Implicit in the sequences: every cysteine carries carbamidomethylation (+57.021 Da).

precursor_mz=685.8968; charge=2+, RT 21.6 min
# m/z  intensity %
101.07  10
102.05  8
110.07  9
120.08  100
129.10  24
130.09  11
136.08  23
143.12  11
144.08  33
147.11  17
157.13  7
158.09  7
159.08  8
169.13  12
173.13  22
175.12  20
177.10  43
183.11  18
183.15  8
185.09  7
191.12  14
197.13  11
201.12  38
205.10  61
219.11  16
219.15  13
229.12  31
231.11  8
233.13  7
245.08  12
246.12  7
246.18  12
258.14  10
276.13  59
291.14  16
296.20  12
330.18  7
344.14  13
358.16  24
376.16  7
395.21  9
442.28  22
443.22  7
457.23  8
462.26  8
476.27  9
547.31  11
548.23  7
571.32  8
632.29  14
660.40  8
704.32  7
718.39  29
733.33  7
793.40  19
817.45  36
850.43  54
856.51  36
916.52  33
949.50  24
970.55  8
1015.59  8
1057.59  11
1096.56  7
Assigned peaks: 147.11 -> y1+; 476.27 -> y4+; 547.31 -> y5+; 660.40 -> y6+; 856.51 -> y8+; 970.55 -> y9+; 1057.59 -> y10+; 201.12 -> b2+; 129.10 -> y1-H2O+; 130.09 -> y1-NH3+; 258.14 -> y2-H2O+; 183.11 -> b2-H2O+; 296.20 -> b3-H2O+; 173.13 -> a2+; 102.05 -> Imm-E
Candidates: {"LSLSNPVIASLEK": 0.99}
Modified residues: none
Calculated mass: 1369.7817 Da
Backbone bonds with an ion: 8 of 12
Measured neutral mass: 1369.779 Da
Order not fixed by the main ion series: L1-S2, P6-V7, S10-E12
Likely co-fragmented peptide: IDEVVVFEPLGR (2+, m/z 686.88): 175.12 -> y1+; 229.12 -> b2+; 358.16 -> b3+; 442.28 -> y4+; 457.23 -> b4+; 571.32 -> y5+; 718.39 -> y6+; 817.45 -> y7+; 916.52 -> y8+; 1015.59 -> y9+

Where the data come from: Proteins were digested with trypsin. Instrument: Q Exactive HF; fragmentation: HCD.